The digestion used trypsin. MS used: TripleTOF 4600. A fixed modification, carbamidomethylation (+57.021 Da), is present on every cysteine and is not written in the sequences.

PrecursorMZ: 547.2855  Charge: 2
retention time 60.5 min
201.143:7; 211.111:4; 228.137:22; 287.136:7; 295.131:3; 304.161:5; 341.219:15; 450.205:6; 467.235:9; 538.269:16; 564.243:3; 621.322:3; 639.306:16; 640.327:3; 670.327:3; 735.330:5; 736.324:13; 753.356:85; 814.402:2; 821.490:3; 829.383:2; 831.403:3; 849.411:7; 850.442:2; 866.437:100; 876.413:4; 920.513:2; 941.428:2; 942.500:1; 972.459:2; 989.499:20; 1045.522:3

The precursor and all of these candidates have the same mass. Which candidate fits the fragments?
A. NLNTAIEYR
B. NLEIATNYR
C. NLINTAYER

The peptide is NLINTAYER (C). Compare the matched b and y ions: 2 for A, 2 for B and 7 for C.

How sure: 0.99
What each peak is:
m/z 211.111: b2-NH3
m/z 228.137: b2
m/z 287.136: y2-NH3
m/z 304.161: y2
m/z 341.219: b3
m/z 450.205: y3-NH3
m/z 538.269: y4
m/z 639.306: y5
m/z 736.324: y6-NH3
m/z 753.356: y6
m/z 849.411: y7-NH3
m/z 866.437: y7